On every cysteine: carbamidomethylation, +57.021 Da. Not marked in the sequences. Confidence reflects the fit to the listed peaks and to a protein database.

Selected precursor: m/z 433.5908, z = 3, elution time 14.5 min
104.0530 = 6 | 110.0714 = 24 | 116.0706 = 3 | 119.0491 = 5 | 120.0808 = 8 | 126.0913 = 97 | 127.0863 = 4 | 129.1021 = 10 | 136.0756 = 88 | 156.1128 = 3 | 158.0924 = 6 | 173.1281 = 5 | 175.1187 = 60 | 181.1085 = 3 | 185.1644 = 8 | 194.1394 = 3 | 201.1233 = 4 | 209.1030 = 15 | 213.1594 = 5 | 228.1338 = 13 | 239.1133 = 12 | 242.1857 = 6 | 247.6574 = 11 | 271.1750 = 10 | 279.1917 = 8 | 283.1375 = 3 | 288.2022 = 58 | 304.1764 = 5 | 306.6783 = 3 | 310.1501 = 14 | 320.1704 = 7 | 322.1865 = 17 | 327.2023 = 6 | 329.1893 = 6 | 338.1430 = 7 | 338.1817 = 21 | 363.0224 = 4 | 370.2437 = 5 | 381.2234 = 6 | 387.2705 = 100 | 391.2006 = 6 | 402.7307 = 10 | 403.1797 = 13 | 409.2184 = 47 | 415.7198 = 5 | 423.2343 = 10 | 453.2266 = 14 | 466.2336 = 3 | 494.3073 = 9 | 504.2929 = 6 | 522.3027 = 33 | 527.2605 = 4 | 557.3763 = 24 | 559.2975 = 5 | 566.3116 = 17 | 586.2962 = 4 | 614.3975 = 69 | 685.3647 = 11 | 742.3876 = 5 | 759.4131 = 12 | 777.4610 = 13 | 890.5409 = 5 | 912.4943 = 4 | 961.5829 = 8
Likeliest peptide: VTHALYGK[Acetyl]VIR
Est. probability: 99%
Alternative assignments: none found
Theoretical neutral mass: 1297.7507 Da; Share of listed intensity explained: 83%; Cleavages seen: 9 of 10; Protein: Small ribosomal subunit protein uS17 (rpsQ, Q9L0D1); Residues: 41-51; Taxon: Streptomyces coelicolor; Precursor neutral mass: 1297.751 Da
Fragment assignments: [(110.0714, "imm. H"), (126.0913, "imm. K(ac)-NH3"), (136.0756, "imm. Y"), (158.0924, "y1-NH3"), (173.1281, "a2"), (175.1187, "y1"), (181.1085, "internal HA-CO"), (185.1644, "internal VI-CO"), (194.1394, "y3(2+)"), (201.1233, "b2"), (209.1030, "internal HA"), (213.1594, "internal VI"), (228.1338, "internal GK[Acetyl]"), (239.1133, "internal TH"), (271.1750, "y2-NH3"), (279.1917, "y4(2+)"), (288.2022, "y2"), (310.1501, "internal THA"), (320.1704, "b3-H2O"), (322.1865, "internal HAL"), (327.2023, "internal GK[Acetyl]V"), (338.1817, "b3"), (370.2437, "y3-NH3"), (381.2234, "a4"), (387.2705, "y3"), (409.2184, "b4"), (423.2343, "internal THAL"), (494.3073, "a5"), (504.2929, "b5-H2O"), (522.3027, "b5"), (557.3763, "y4"), (614.3975, "y5"), (685.3647, "b6"), (742.3876, "b7"), (777.4610, "y6"), (890.5409, "y7"), (912.4943, "b8"), (961.5829, "y8")]

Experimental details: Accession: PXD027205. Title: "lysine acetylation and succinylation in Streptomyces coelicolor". The sample derives from Streptomyces coelicolor. Sample conditions: strain: M145; material: mycelium cells; medium: TSB with 50 mM glucose; time: log phase, 2 days. The digesting enzyme was trypsin. Spectra were recorded on Q Exactive HF-X using HCD fragmentation.